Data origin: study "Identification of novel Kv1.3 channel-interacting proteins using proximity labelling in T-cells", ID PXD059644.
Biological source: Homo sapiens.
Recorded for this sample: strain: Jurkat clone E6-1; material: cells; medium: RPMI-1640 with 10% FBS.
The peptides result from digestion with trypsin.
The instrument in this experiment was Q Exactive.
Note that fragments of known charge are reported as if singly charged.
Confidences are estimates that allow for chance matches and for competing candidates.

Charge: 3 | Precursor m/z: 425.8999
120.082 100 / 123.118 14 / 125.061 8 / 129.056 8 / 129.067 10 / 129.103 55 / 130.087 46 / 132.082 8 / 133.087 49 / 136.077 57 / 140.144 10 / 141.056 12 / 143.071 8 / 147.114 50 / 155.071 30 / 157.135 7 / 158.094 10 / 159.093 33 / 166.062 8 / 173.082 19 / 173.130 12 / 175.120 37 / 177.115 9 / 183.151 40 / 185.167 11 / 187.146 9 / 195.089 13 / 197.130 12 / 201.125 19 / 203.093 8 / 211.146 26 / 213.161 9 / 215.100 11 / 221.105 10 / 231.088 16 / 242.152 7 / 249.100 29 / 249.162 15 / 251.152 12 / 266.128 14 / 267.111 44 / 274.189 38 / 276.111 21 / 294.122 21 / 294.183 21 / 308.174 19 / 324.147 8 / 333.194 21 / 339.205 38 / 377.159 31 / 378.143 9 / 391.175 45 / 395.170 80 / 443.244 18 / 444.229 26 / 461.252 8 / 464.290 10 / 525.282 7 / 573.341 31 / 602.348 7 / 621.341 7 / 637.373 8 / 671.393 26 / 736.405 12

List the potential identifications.
1) EHQPLPIQWK: 0.99

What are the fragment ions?
147.114 = y1 | 333.194 = y2 | 461.252 = y3 | 671.393 = y5 | 267.111 = b2 | 395.170 = b3 | 129.103 = y1-H2O | 130.087 = y1-NH3 | 443.244 = y3-H2O | 444.229 = y3-NH3 | 249.100 = b2-H2O | 377.159 = b3-H2O | 378.143 = b3-NH3 | 339.205 = internal-QPL | 525.282 = internal-PIQW | 159.093 = imm W

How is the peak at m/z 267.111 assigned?
That peak, m/z 267.111, is b2: the first 2 residues (EH), charge 1+.

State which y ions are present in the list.
y1, y2, y3 and y5.